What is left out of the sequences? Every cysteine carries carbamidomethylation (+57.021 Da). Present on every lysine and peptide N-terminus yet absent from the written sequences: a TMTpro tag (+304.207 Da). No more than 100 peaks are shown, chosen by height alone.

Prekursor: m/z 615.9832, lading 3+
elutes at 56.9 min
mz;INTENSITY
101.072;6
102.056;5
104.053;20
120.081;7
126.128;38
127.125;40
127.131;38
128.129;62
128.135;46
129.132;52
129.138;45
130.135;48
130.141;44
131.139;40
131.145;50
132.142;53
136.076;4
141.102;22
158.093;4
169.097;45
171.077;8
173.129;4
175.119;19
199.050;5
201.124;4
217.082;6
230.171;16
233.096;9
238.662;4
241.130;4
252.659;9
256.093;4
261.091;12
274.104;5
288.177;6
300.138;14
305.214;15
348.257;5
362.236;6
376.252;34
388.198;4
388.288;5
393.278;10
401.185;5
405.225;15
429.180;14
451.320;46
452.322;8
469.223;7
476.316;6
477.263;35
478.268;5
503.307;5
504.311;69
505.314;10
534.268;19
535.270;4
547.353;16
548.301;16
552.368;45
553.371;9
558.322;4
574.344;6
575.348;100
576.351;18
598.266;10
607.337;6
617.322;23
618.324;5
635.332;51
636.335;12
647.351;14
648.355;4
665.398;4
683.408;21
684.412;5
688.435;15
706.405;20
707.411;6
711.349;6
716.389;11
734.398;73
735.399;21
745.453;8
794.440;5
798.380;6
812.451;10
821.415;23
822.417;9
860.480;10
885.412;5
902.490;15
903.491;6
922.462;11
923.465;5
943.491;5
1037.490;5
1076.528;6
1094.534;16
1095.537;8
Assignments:
| m/z | ion |
|---|---|
| 101.07 | imm(Q) |
| 102.06 | imm(E) |
| 104.05 | imm(M) |
| 120.08 | imm(F) |
| 126.13 | reporter |
| 127.13 | reporter |
| 127.13 | reporter |
| 128.13 | reporter |
| 128.14 | reporter |
| 129.13 | reporter |
| 129.14 | reporter |
| 130.14 | reporter |
| 130.14 | reporter |
| 131.14 | reporter |
| 131.15 | reporter |
| 132.14 | reporter |
| 158.09 | y1-NH3+ |
| 175.12 | y1+ |
| 256.09 | internal GDT-H2O |
| 274.10 | internal GDT |
| 305.21 | whole tag |
| 348.26 | a1+ |
| 376.25 | b1+ |
| 405.23 | y3-CH4SO+ |
| 469.22 | y3+ |
| 476.32 | a2+ |
| 504.31 | b2+ |
| 505.31 | b2+ isotope |
| 534.27 | y4-CH4SO+ |
| 535.27 | y4-CH4SO+ isotope |
| 547.35 | a3+ |
| 558.32 | b3-NH3+ |
| 575.35 | b3+ |
| 576.35 | b3+ isotope |
| 598.27 | y4+ |
| 647.35 | y5-CH4SO+ |
| 648.36 | y5-CH4SO+ isotope |
| 688.44 | b4+ |
| 711.35 | y5+ |
| 745.45 | b5+ |
| 798.38 | y6+ |
| 821.42 | y7-CH4SO+ |
| 822.42 | y7-CH4SO+ isotope |
| 860.48 | b6+ |
| 885.41 | y7+ |
| 922.46 | y8-CH4SO+ |
| 923.47 | precursor++ |
| 1037.49 | y9-CH4SO+ |
Candidate: AQALGDTSSLEFM[Oxidation]R
ID confidence: 99%
Alternative assignments: n/a
Modifications: oxidation on M13
Molecular formula: C72[13C]7H129N19[15N]2O27S
Calculated monoisotopic mass: 1844.9263 Da
Error: +0.8 ppm
Share of listed intensity explained: 60%
Bonds covered: 12 of 13
Measured neutral mass: 1844.928 Da
Order not shown by the fragments: F12-M13

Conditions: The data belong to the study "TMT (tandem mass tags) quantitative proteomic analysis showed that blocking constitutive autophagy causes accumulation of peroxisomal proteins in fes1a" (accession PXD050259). The sample under study is from Arabidopsis thaliana. Recorded for this sample: material: seedlings; medium: MS solid medium. The protein sample was treated with trypsin for digestion. The spectra come from Q Exactive HF, and fragmentation was by HCD.